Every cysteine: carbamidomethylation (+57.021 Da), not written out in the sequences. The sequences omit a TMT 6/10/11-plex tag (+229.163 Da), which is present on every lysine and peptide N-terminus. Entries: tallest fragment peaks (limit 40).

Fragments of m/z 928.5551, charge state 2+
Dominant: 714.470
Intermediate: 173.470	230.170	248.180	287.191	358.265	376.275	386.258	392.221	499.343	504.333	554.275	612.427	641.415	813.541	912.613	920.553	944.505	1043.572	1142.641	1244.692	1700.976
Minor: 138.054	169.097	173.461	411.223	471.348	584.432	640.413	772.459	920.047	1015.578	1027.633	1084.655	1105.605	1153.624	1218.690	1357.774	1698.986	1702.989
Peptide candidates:
1. GVLLCGDVVPIQK | 99%
Modifications: only the fixed ones
Monoisotopic mass: 1855.1007 Da
Mass error: -2.7 ppm
Explained intensity: 78%
Backbone bonds with an ion: 11 of 12
Protein match: non-specific serine/threonine protein kinase (CTHT_0025530, G0S601)
Position in protein: 561-573
Neutral mass: 1855.096 Da
Stretches of unproven order: P10-I11
Labelled peaks: 230.170 -> cleaved tag; 287.191 -> b1; 358.265 -> a2; 376.275 -> y1; 386.258 -> b2; 411.223 -> int. DVVP; 471.348 -> a3; 499.343 -> b3; 504.333 -> y2; 584.432 -> a4; 612.427 -> b4; 714.470 -> y4; 772.459 -> b5; 813.541 -> y5; 912.613 -> y6; 920.047 -> p-17(2+); 920.553 -> p-17(2+) isotope; 944.505 -> b7; 1015.578 -> a8; 1027.633 -> y7; 1043.572 -> b8; 1084.655 -> y8; 1142.641 -> b9; 1244.692 -> y9; 1357.774 -> y10

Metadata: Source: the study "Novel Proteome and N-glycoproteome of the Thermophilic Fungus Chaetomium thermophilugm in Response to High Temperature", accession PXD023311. Sample: Thermochaetoides thermophila. Experimental condition: strain: CGMCC 3.17990; material: mycelium; medium: CCM medium; time: 3 days growth; temperature: 30, 50 and 55 °C mixed in one TMT set; fraction: 16. Cleavage enzyme: trypsin. Acquired on Q Exactive Plus with HCD.